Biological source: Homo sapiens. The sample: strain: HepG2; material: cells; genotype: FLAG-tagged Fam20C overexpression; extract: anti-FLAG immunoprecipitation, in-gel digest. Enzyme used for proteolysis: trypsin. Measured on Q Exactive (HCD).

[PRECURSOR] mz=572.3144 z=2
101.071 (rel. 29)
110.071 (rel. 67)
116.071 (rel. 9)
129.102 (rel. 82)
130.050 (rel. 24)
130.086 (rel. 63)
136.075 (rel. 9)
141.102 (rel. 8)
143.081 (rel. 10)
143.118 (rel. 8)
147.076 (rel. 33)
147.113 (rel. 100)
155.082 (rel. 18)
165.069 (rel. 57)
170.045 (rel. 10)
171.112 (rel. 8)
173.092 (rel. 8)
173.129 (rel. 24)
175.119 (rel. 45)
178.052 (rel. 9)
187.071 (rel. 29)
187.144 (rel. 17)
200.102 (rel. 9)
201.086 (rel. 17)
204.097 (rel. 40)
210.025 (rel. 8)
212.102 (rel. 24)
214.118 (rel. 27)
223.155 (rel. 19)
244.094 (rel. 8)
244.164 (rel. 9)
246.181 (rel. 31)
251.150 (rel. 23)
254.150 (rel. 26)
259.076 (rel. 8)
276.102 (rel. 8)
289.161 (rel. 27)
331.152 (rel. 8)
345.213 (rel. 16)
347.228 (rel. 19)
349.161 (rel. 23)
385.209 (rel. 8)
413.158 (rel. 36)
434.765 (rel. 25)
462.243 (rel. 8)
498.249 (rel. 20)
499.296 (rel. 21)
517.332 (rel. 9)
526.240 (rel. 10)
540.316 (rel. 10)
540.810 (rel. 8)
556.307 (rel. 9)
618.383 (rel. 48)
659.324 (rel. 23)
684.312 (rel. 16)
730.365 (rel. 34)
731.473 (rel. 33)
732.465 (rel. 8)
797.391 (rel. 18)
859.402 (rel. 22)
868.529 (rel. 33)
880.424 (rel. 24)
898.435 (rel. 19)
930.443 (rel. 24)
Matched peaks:
147.113 y1 +K
246.181 y2 +V
347.228 y3 +T
517.332 y5 +GL
618.383 y6 +T
731.473 y7 +I
868.529 y8 +H
434.765 y8++
276.102 b2 +M(ox)Q
413.158 b3 +H
526.240 b4 +I
684.312 b6 +TG
797.391 b7 +L
898.435 b8 +T
129.102 y1-H2O
130.086 y1-NH3
212.102 b2-CH4SO
259.076 b2-NH3
349.161 b3-CH4SO
462.243 b4-CH4SO
880.424 b8-H2O
498.249 a4
540.316 precursor-CH4SO++
101.071 Imm-Q
110.071 Imm-H
Hits: {"M(ox)QHITGLTVK": "99%"}
Formula: C49H86N14O15S
Precursor mass error: +2.2 ppm
Explained intensity: 52%
Cleavages seen: 8 of 9
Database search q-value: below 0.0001
Protein's organism: Homo sapiens
Measured neutral mass: 1142.614 Da
Residues whose order the peaks leave open: M1-Q2